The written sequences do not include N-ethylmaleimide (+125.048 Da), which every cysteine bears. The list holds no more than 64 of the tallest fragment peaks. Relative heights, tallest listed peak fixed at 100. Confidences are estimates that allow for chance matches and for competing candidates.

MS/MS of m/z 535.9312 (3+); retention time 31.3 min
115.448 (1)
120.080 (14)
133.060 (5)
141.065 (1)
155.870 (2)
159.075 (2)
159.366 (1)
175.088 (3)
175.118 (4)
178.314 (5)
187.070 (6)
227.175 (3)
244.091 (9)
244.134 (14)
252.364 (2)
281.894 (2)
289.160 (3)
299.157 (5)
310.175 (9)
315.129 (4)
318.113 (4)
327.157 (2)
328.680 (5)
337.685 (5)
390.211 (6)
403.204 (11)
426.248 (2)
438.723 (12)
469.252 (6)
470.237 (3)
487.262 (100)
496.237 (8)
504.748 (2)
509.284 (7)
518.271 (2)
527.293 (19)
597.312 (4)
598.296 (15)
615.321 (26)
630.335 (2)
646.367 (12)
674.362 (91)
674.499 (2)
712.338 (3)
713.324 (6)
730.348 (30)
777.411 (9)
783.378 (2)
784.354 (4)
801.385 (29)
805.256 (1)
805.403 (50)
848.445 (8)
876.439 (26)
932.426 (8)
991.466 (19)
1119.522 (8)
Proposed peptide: RPATTFMADQPTNR, probability 0.99
Molecular formula: C67H108N22O22S
Calculated monoisotopic mass: 1604.7729 Da
Explained intensity: 93%
Cleavages seen: 10 of 13
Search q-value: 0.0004
Protein: GYF domain-containing protein (FGENESH: predicted gene_7.348, A0A0K3CHJ1)
Organism: Rhodotorula toruloides
Measured neutral mass: 1604.772 Da
Residues whose order the peaks leave open: R1-T4
Peak labels:
120.080: imm(F)
159.075: AD-CO internal
175.118: y1
187.070: AD internal
244.091: DQ internal
244.134: y4++
289.160: y2
299.157: y5-H2O++
315.129: ADQ internal
318.113: MAD internal
328.680: b6-H2O++
337.685: b6++
390.211: y3
403.204: b7++
426.248: b4
438.723: b8++
469.252: y4-H2O
470.237: y4-NH3
487.262: y4
496.237: b9++
509.284: b5-H2O
527.293: b5
597.312: y5-H2O
598.296: y5-NH3
615.321: y5
646.367: a6
674.362: b6
712.338: y6-H2O
713.324: y6-NH3
730.348: y6
777.411: a7
783.378: y7-H2O
784.354: y7-NH3
801.385: y7
805.403: b7
848.445: a8
876.439: b8
932.426: y8
991.466: b9
1119.522: b10

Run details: Species listed for the study: Yarrowia lipolytica and Rhodotorula toruloides. Sample conditions: strain: IFO0880; material: cells; method: label-free data-dependent acquisition, Orbitrap Fusion Lumos. The peptides come from proteins digested with trypsin. Method used for fragmentation: HCD.